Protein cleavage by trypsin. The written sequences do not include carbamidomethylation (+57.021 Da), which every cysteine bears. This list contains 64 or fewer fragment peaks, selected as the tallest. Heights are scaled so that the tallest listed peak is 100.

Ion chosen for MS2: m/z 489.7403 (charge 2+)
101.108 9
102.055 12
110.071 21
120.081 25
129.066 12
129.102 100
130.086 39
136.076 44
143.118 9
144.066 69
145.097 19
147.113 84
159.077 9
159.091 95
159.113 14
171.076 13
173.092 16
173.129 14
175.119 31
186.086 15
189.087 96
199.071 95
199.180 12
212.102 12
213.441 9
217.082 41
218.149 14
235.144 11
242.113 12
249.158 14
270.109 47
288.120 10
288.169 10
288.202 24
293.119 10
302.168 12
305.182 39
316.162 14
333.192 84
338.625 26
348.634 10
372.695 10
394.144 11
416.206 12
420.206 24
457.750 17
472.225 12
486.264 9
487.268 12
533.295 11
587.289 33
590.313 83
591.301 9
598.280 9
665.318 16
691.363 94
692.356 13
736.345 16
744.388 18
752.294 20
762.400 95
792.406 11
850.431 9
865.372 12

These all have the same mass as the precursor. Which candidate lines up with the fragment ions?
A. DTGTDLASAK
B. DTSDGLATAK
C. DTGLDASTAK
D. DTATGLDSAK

Choice D, DTATGLDSAK. b and y ions matched to peaks: 5 for A, 4 for B, 4 for C and 10 for D.

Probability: 99%
What each peak is:
imm K 101.11
y1-H2O 129.10
y1-NH3 130.09
int. TA-CO 145.10
y1 147.11
int. TG 159.08
int. TA 173.09
a2 189.09
b2-H2O 199.07
b2 217.08
y2 218.15
b3-H2O 270.11
b3 288.12
y3 305.18
y8-H2O 2+ 372.70
y4 420.21
y5 533.30
y6 590.31
y7 691.36
y8-H2O 744.39
y8 762.40